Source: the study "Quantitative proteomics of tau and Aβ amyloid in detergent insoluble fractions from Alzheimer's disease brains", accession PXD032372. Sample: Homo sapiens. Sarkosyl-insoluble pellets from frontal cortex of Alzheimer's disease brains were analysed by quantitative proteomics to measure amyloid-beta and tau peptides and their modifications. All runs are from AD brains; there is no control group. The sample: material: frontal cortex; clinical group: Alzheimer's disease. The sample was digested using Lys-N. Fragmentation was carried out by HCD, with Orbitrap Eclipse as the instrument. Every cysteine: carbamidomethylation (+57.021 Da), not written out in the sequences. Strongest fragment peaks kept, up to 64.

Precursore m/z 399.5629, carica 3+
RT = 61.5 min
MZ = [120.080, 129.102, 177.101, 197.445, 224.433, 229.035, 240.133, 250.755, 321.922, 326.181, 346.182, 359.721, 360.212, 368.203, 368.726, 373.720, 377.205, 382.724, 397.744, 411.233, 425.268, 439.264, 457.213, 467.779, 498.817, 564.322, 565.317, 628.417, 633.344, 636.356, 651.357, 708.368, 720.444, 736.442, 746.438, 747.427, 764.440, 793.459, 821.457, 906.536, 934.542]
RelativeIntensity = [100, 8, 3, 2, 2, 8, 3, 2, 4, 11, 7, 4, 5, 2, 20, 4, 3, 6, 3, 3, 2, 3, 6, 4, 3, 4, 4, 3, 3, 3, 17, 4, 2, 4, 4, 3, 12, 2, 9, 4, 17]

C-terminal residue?
Residue: proline (P).

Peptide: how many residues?
It contains 11 residues.

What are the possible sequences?
KLQHGSILGFP [near certain, 99%]

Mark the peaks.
{"120.080": "imm. F", "326.181": "b6^2", "373.720": "b7-H2O^2", "382.724": "b7^2", "439.264": "b8^2", "467.779": "b9^2", "564.322": "b5", "633.344": "b6-H2O", "651.357": "b6", "736.442": "a7", "746.438": "b7-H2O", "764.440": "b7", "934.542": "b9"}

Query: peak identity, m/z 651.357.
At m/z 651.357: b6, corresponding to the first 6 residues (KLQHGS), charge 1+.

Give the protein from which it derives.
Glutamate dehydrogenase 2, mitochondrial (GLUD2, P49448), residues 352 to 362; number of other genes with the same peptide: 1.

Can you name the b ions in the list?
b5, b6, b7, b8 and b9.

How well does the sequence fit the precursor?
Taking 399.5644 as the calculated m/z, the error equals -3.7 ppm.